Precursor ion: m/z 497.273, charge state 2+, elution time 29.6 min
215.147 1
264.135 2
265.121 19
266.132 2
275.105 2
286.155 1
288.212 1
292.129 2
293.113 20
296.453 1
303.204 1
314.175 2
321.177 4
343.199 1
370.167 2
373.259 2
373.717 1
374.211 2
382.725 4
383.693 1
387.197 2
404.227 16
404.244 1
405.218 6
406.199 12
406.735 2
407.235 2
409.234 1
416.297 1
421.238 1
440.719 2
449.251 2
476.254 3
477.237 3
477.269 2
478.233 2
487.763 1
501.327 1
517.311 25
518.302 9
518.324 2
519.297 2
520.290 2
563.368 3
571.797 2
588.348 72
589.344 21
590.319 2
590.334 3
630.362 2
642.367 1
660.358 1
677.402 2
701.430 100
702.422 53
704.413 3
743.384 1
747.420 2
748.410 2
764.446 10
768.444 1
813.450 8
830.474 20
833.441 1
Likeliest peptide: YQ(deam)LAITQR (0.99)
Modifications: deamidation on Q2 | Formula: C44H72N12O14 | Share of listed intensity explained: 63% | Cleavages seen: 5 of 7 | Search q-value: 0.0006 | Stretches of unproven order: T6-R8
Ions assigned:
215.147 1 n/a
264.135 2 n/a
265.121 19 a2
266.132 2 n/a
275.105 2 b2-18
286.155 1 y2-17
288.212 1 n/a
292.129 2 n/a
293.113 20 b2
296.453 1 n/a
303.204 1 n/a
314.175 2 n/a
321.177 4 n/a
343.199 1 ITQ internal
370.167 2 n/a
373.259 2 n/a
373.717 1 n/a
374.211 2 n/a
382.725 4 n/a
383.693 1 n/a
387.197 2 y3-17
404.227 16 y3
404.244 1 n/a
405.218 6 n/a
406.199 12 b3
406.735 2 y7-18^2
407.235 2 n/a
409.234 1 n/a
416.297 1 n/a
421.238 1 n/a
440.719 2 n/a
449.251 2 n/a
476.254 3 n/a
477.237 3 b4
477.269 2 n/a
478.233 2 n/a
487.763 1 n/a
501.327 1 n/a
517.311 25 y4
518.302 9 n/a
518.324 2 n/a
519.297 2 n/a
520.290 2 n/a
563.368 3 n/a
571.797 2 n/a
588.348 72 y5
589.344 21 n/a
590.319 2 b5
590.334 3 n/a
630.362 2 n/a
642.367 1 n/a
660.358 1 n/a
677.402 2 n/a
701.430 100 y6
702.422 53 n/a
704.413 3 n/a
743.384 1 n/a
747.420 2 n/a
748.410 2 n/a
764.446 10 n/a
768.444 1 n/a
813.450 8 y7-17
830.474 20 y7
833.441 1 n/a

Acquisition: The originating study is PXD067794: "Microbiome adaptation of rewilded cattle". The sample was obtained from Bos taurus. Experimental condition: material: feces; setting: rewilded free-ranging herd, forest and coastal foraging; extract: microbial cell protein, in-gel tryptic digest. The proteins underwent trypsin digestion. Measurements were performed with timsTOF Pro as the instrument.